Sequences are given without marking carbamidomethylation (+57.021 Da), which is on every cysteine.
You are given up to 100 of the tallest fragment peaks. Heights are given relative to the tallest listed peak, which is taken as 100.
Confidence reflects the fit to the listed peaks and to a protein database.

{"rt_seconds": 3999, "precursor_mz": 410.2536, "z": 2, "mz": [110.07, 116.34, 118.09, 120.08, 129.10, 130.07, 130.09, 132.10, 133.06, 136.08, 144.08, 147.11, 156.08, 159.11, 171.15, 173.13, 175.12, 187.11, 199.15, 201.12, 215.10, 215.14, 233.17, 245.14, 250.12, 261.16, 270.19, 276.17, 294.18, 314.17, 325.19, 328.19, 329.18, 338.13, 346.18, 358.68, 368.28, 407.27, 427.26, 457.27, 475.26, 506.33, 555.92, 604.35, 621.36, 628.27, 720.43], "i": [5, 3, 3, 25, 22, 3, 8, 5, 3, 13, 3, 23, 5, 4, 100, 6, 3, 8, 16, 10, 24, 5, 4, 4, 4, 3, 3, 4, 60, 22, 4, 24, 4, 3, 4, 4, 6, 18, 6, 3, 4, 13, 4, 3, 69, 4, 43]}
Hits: {"VVDVIFK": "99%"}
Mods: none
Matched intensity: 81%
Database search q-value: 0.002
Taxon: Danio rerio
Neutral mass: 818.493 Da
Order taken from the database: none
Explained peaks: 120.08 is immonium F, 129.10 is y1-H2O, 130.09 is y1-NH3, 147.11 is y1, 171.15 is a2, 187.11 is internal VD-CO, 199.15 is b2, 215.10 is internal VD, 233.17 is internal IF-CO, 261.16 is internal IF, 276.17 is y2-H2O, 294.18 is y2, 314.17 is b3, 328.19 is internal DVI, 407.27 is y3, 427.26 is internal VDVI, 475.26 is internal DVIF, 506.33 is y4, 621.36 is y5, 720.43 is y6

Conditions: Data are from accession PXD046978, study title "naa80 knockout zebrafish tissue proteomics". The origin of the sample is Danio rerio. Experimental condition: material: gut; genotype: wild type. Cleavage enzyme: trypsin. Mass spectrometer: Orbitrap Exploris 480. Fragmentation method: HCD.